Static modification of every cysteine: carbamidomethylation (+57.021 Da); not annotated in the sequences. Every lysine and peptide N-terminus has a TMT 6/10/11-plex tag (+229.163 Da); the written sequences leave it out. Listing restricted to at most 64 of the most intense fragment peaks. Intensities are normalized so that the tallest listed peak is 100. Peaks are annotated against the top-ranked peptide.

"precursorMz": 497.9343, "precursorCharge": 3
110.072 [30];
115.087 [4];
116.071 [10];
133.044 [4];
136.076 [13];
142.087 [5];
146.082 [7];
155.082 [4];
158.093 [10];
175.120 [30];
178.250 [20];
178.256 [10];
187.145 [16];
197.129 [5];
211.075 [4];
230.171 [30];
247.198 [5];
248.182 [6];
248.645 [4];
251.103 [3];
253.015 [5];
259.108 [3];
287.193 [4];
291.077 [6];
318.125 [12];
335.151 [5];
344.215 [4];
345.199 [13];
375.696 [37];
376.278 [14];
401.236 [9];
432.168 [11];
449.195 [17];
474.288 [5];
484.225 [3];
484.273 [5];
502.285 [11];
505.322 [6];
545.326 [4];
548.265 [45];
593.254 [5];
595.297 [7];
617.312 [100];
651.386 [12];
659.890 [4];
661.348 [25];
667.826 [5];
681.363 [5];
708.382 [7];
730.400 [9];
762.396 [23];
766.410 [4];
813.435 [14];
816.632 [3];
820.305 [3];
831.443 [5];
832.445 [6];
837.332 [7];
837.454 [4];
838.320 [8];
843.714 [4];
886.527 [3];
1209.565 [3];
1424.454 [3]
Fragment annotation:
imm(C(cam)) 133.04
y1-NH3 158.09
y1 175.12
cleaved tag 230.17
b1 287.19
y2-NH3 318.13
y2 335.15
b2 401.24
y3-NH3 432.17
y3 449.20
a3 474.29
b3-H2O 484.27
b3 502.29
y4 548.27
b4 617.31
y5 661.35
b5 730.40
y6 762.40
b6-H2O 813.44
b6 831.44
Sequence: GNTDITIVNCR
Estimated probability: 99%
Modified residues: only the fixed ones; Formula: C58[13C]4H107N18[15N]O21S; Theoretical neutral mass: 1490.7714 Da; Precursor error: +6.5 ppm; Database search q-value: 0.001; Source protein: ATP-dependent endonuclease of the OLD family-like protein (Dhaf_4449, B8FVQ2); Neutral mass: 1490.781 Da; Residues whose order the peaks leave open: none

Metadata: Biological source: Desulfitobacterium hafniense DCB-2. Recorded for this sample: strain: DCB-2; material: cells; extract: OFF-Gel peptide fraction; fraction: 08. The peptides come from proteins digested with trypsin. MS/MS on Orbitrap Fusion Lumos, fragmentation by HCD.